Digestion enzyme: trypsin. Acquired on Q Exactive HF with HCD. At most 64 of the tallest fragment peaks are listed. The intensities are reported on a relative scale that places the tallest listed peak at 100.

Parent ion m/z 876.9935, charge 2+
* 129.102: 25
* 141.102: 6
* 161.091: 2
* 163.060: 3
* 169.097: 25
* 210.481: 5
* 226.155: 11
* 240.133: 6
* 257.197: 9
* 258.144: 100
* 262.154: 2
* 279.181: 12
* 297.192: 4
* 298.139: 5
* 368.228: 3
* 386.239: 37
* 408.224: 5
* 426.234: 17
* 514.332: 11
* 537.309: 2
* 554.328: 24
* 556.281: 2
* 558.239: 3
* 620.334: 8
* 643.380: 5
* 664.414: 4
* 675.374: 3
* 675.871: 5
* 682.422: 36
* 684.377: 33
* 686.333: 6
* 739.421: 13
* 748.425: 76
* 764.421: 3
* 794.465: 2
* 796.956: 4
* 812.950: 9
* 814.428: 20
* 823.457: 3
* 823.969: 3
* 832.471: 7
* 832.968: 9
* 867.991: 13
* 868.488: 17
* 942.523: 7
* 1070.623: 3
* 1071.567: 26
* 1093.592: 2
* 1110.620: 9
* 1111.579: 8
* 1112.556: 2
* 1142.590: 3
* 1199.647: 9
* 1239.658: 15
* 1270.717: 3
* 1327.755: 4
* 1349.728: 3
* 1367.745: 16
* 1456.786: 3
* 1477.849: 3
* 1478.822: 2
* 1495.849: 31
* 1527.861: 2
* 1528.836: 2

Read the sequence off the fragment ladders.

Since the precursor at m/z 876.9935 has charge 2+, its neutral mass is 1751.972 Da.

Reading from the C-terminal end, the y series starts at water plus a proton (19.018):
y2 161.091: +142.073 = a mass that would fit A + A
y3 258.144: +97.053 = P
y4 386.239: +128.095 = K
y5 514.332: +128.093 = K
y6 643.380: +129.048 = E
y? 1071.567: +428.187 = a gap that this step does not resolve
y? 1199.647: +128.080 = K
y? 1327.755: +128.108 = K
y? 1456.786: +129.031 = E
MH+ exceeds the last y ion by 296.19, corresponding to a gap that this step does not resolve

b ladder from the N-terminus, baseline proton = 1.007:
b2 226.155: +225.148 = a gap consistent with K + P
b3 297.192: +71.037 = A
b4 426.234: +129.042 = E
b5 554.328: +128.094 = K
b6 682.422: +128.094 = K
b? 1110.620: +428.198 = a gap that this step does not resolve
b? 1239.658: +129.038 = E
b? 1367.745: +128.087 = K
b? 1495.849: +128.104 = K
From the final b ion to the full peptide (MH+, water subtracted): 239.12 = a gap that this step does not resolve

Together the steps give [225.148]AEKK[428.198]EKKP[142.073], with each open stretch written as its mass.

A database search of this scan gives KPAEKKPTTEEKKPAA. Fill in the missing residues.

- KP: calculated 225.148, observed 225.148
- PTTE: calculated 428.191, observed 428.198
- AA: calculated 142.074, observed 142.073
Total: 1751.978 Da calculated, 1751.972 Da from the precursor.

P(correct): 90%
Ion assignments:
141.102,internal-PA-CO
161.091,y2
169.097,internal-PA
226.155,b2
240.133,y3-H2O
257.197,internal-KK
258.144,y3
279.181,b3-H2O
297.192,b3
298.139,internal-PAE
368.228,y4-H2O
386.239,y4
408.224,b4-H2O
426.234,b4
514.332,y5
537.309,b5-NH3
554.328,b5
558.239,internal-PTTEE
620.334,b11^2
643.380,y6
664.414,b6-H2O
675.374,b12-H2O^2
675.871,b12-NH3^2
682.422,b6
684.377,b12^2
686.333,internal-PTTEEK
739.421,b13-H2O^2
748.425,b13^2
764.421,y14^2
796.956,b14^2
812.950,y15^2
823.457,b15-H2O^2
832.471,b15^2
832.968,b15^2 M+1
867.991,parent-H2O^2
868.488,parent-NH3^2
1071.567,y10
1093.592,b10-NH3
1110.620,b10
1199.647,y11
1239.658,b11
1327.755,y12
1349.728,b12-H2O
1367.745,b12
1456.786,y13
1477.849,b13-H2O
1478.822,b13-NH3
1495.849,b13